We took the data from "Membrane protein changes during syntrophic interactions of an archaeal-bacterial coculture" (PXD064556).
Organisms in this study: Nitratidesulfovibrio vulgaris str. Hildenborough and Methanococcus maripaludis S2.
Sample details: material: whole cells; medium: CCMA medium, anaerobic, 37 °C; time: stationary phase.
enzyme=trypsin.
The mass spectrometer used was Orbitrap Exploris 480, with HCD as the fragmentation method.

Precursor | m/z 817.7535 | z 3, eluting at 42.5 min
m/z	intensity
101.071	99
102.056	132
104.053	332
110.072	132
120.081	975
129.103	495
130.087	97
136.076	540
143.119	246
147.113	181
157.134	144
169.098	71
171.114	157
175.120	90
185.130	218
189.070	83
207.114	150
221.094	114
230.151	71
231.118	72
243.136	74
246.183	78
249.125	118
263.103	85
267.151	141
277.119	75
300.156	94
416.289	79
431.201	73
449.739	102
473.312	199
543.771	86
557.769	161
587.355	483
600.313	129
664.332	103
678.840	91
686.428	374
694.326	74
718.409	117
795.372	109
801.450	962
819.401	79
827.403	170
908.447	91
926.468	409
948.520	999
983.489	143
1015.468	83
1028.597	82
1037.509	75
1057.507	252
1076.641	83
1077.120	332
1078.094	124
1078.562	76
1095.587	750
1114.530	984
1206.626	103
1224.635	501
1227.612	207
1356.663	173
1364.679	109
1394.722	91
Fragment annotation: 147.113 -> y1 +K; 246.183 -> y2 +V; 416.289 -> y4 +GL; 473.312 -> y5 +G; 587.355 -> y6 +N; 686.428 -> y7 +V; 801.450 -> y8 +D; 948.520 -> y9 +F; 1095.587 -> y10 +F; 1224.635 -> y11 +E; 221.094 -> b2 +YG; 664.332 -> b6; 827.403 -> b7 +Y; 926.468 -> b8 +V; 1057.507 -> b9 +M; 1114.530 -> b10 +G; 557.769 -> b10++; 1227.612 -> b11 +I; 1356.663 -> b12 +E; 678.840 -> b12++; 129.103 -> y1-H2O; 130.087 -> y1-NH3; 1078.562 -> y10-NH3; 1206.626 -> y11-H2O; 908.447 -> b8-H2O; 143.119 -> int. GI-CO; 171.114 -> int. GI; 189.070 -> int. MG; 230.151 -> int. TK; 231.118 -> int. VM; 243.136 -> int. IE; 249.125 -> int. EF-CO; 263.103 -> int. FD; 277.119 -> int. EF; 300.156 -> int. GIE; 431.201 -> int. MGIE; 102.056 -> imm(E); 104.053 -> imm(M); 120.081 -> imm(F); 136.076 -> imm(Y)
Peptide matches:
#1 YGVTKDYVMGIEFFDVNGGLVK - near certain
Formula: C114H171N25O33S | Calculated monoisotopic mass: 2450.2192 Da | Precursor mass error: +7.9 ppm | Matched intensity: 80% | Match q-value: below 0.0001 | Protein match: Glycolate oxidase, subunit GlcD (glcD, Q726S9) | Organism: Nitratidesulfovibrio vulgaris | Measured neutral mass: 2450.239 Da | Residues whose order the peaks leave open: Y1-G2, V3-D6, G19-L20